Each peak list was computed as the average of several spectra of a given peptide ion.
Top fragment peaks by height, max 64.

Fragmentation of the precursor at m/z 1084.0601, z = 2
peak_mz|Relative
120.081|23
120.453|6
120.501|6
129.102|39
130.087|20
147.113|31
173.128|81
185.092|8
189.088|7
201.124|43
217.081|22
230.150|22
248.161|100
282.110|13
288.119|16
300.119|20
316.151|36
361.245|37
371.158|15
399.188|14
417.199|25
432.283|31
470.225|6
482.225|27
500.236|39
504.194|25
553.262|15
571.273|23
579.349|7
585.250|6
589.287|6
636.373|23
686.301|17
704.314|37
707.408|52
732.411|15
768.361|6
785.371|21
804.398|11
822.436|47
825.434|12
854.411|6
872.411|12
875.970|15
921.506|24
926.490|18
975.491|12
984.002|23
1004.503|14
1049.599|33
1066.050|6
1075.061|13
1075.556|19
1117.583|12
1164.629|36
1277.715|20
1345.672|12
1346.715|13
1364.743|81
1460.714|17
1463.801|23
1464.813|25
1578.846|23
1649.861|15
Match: SIDTTADVSLDKVDAGFAITK
Estimated confidence: 0.99
Modified residues: none
Matched intensity: 85%
Source protein: Peroxiredoxin OsmC (osmC, P0C0L2)
Location: 77-97
Peak assignments:
| m/z | ion |
|---|---|
| 120.08 | Imm-F |
| 129.10 | y1-H2O+ |
| 130.09 | y1-NH3+ |
| 147.11 | y1+ |
| 173.13 | a2+ |
| 189.09 | DT-CO internal |
| 201.12 | b2+ |
| 217.08 | DT internal |
| 230.15 | y2-H2O+ |
| 248.16 | y2+ |
| 288.12 | TAD internal |
| 316.15 | b3+ |
| 361.25 | y3+ |
| 399.19 | b4-H2O+ |
| 417.20 | b4+ |
| 432.28 | y4+ |
| 500.24 | b5-H2O+ |
| 571.27 | b6-H2O+ |
| 579.35 | y5+ |
| 589.29 | b6+ |
| 636.37 | y6+ |
| 686.30 | b7-H2O+ |
| 704.31 | b7+ |
| 707.41 | y7+ |
| 732.41 | y14++ |
| 785.37 | b8-H2O+ |
| 822.44 | y8+ |
| 825.43 | y16++ |
| 872.41 | b9-H2O+ |
| 875.97 | y17++ |
| 921.51 | y9+ |
| 926.49 | y18++ |
| 975.49 | y19-NH3++ |
| 984.00 | y19++ |
| 1049.60 | y10+ |
| 1075.06 | prec-H2O++ |
| 1075.56 | prec-NH3++ |
| 1164.63 | y11+ |
| 1277.72 | y12+ |
| 1345.67 | b13+ |
| 1364.74 | y13+ |
| 1460.71 | b14+ |
| 1463.80 | y14+ |
| 1464.81 | y14+ isotope |
| 1578.85 | y15+ |
| 1649.86 | y16+ |

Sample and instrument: The sample was sourced from Escherichia coli. Fragmented using HCD.